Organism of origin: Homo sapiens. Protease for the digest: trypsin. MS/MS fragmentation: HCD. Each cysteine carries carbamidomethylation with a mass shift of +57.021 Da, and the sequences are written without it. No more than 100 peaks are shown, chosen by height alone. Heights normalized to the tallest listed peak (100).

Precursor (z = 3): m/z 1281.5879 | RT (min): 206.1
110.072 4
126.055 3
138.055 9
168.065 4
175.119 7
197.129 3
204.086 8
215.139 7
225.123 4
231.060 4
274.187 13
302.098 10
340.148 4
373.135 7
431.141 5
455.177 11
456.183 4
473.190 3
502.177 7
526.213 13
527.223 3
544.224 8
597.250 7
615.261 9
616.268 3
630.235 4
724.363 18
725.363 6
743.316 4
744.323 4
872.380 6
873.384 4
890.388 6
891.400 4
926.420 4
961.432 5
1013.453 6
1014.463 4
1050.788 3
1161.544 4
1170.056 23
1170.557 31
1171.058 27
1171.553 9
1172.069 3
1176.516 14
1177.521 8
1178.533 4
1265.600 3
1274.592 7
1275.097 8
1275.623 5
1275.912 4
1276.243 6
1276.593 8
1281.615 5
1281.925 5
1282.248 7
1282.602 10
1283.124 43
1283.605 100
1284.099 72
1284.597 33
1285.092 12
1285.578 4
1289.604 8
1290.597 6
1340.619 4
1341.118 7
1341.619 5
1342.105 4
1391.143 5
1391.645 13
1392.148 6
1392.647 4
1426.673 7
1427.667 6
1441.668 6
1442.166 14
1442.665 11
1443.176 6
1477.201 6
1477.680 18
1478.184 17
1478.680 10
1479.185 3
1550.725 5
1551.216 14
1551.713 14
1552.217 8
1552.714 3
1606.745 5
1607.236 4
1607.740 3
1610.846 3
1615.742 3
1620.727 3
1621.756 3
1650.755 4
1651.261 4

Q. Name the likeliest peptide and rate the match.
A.
1) EIDDAAQFATTDPEPHLEELGHHIYSSDSSFEVR [99%]

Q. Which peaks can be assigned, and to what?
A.
1170.557 → y20^2 M+1
1171.058 → y20^2 M+2
1170.056 → y20^2
724.363 → y6
1442.166 → y25^2 M+1
1551.713 → b28-H2O^2 M+1
1176.516 → y10
1551.216 → b28-H2O^2
526.213 → b5-H2O
1391.645 → y24^2 M+1
274.187 → y2
1442.665 → y25^2 M+2
455.177 → b4-H2O
302.098 → int(DDA)
1171.553 → y20^2 M+3
615.261 → b6
1177.521 → y10 M+1
1552.217 → b28-H2O^2 M+2
544.224 → b5
1289.604 → y11
1275.097 → y22-NH3^2 M+1
597.250 → b6-H2O
175.119 → y1
1426.673 → y12
1274.592 → y22-NH3^2
215.139 → a2
373.135 → int(DDAA)
1341.118 → y23^2 M+1
1441.668 → y25^2
1443.176 → y25^2 M+3
1427.667 → y12 M+1
1013.453 → y9
872.380 → b8-H2O
890.388 → b8
725.363 → y6 M+1
1276.243 → prec-NH3^3 M+1
1290.597 → y11 M+1
1477.201 → y26^2
1392.148 → y24^2 M+2
961.432 → b9
1391.143 → y24^2
1550.725 → y27^2
1341.619 → y23^2 M+2
743.316 → b7
110.072 → imm(H)
873.384 → b8-H2O M+1
1340.619 → y23^2
1014.463 → y9 M+1
1392.647 → y24^2 M+3
744.323 → b7 M+1
340.148 → b3-H2O
1275.912 → prec-NH3^3
1161.544 → y20-NH3^2
1178.533 → y10 M+2
225.123 → b2-H2O
231.060 → int(DD)
456.183 → b4-H2O M+1
926.420 → y8
1620.727 → y14
616.268 → b6 M+1
1552.714 → b28-H2O^2 M+3
473.190 → b4

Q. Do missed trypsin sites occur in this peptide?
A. None were missed.

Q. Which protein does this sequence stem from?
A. Pyruvate dehydrogenase E1 component subunit alpha, testis-specific form, mitochondrial (PDHA2, P29803), residues 343 to 376.

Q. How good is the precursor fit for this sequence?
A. That is an error of +2.0 ppm, since the calculated m/z is 1281.5854.